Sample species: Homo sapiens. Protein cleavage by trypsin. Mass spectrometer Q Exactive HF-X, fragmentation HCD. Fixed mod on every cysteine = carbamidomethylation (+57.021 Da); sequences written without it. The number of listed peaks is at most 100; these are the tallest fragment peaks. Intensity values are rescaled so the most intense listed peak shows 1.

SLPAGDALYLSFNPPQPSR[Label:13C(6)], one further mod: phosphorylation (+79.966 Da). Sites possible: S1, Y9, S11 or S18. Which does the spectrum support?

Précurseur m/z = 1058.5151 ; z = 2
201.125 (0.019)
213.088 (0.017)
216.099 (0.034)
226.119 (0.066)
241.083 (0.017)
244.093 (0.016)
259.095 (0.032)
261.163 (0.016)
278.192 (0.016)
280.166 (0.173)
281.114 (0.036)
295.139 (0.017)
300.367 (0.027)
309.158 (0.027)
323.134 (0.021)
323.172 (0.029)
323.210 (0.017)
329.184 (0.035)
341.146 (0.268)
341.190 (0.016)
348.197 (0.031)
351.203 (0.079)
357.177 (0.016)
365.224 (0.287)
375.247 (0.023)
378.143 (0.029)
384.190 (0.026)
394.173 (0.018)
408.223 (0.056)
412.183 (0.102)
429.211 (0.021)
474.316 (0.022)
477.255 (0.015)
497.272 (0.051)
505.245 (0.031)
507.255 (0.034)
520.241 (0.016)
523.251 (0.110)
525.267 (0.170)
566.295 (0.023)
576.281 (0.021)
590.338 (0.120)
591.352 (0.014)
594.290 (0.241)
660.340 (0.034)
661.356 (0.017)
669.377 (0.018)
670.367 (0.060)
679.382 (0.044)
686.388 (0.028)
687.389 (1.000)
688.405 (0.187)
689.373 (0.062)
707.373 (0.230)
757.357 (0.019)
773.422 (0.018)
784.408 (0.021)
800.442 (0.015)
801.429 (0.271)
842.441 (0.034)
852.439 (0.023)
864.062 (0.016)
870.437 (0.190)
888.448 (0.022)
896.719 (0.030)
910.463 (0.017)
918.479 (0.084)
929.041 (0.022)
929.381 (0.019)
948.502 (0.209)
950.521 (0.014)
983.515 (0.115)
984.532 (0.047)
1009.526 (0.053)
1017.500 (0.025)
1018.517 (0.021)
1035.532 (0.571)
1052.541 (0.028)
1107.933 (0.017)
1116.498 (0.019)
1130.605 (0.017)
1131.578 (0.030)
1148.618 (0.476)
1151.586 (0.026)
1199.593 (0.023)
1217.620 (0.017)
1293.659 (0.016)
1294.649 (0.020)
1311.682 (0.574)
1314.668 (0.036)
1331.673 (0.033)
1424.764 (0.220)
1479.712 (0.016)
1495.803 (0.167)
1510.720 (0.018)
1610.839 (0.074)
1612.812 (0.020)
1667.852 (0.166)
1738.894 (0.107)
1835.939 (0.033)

Agreement with y11 at 1311.682, y12 at 1424.764 and y13 at 1495.803 is found for S1 but not for Y9. When tested against y9 at 1035.532, y10 at 1148.618 and y11 at 1311.682, the placement at S1 holds and the placement at S11 does not. The observation of y6 at 687.389, y9 at 1035.532 and y11 at 1311.682 is consistent with S1 and inconsistent with S18. The site of modification is S1; the peptide is S[Phospho]LPAGDALYLSFNPPQPSR[Label:13C(6)].

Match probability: 99%
Fragment matches:
201.125	internal-LS
226.119	internal-PQ
244.093	internal-AGD
280.166	b3-H3PO4
309.158	internal-NPP
323.172	internal-PPQ
341.146	internal-PAGD
348.197	y3-NH3
351.203	b4-H3PO4
357.177	internal-GDAL
365.224	y3
378.143	b3
408.223	b5-H3PO4
412.183	internal-PAGDA
507.255	internal-PPQPS
523.251	b6-H3PO4
525.267	internal-PAGDAL
566.295	y10-NH3++
590.338	y5
594.290	b7-H3PO4
669.377	y6-H2O
670.367	y6-NH3
687.389	y6
707.373	b8-H3PO4
784.408	y7-NH3
801.429	y7
870.437	b9-H3PO4
918.479	y17++
948.502	y8
983.515	b10-H3PO4
1009.526	p-H3PO4++
1035.532	y9
1130.605	y10-H2O
1148.618	y10
1217.620	b12-H3PO4
1293.659	y11-H2O
1294.649	y11-NH3
1311.682	y11
1331.673	b13-H3PO4
1424.764	y12
1495.803	y13
1610.839	y14
1667.852	y15
1738.894	y16
1835.939	y17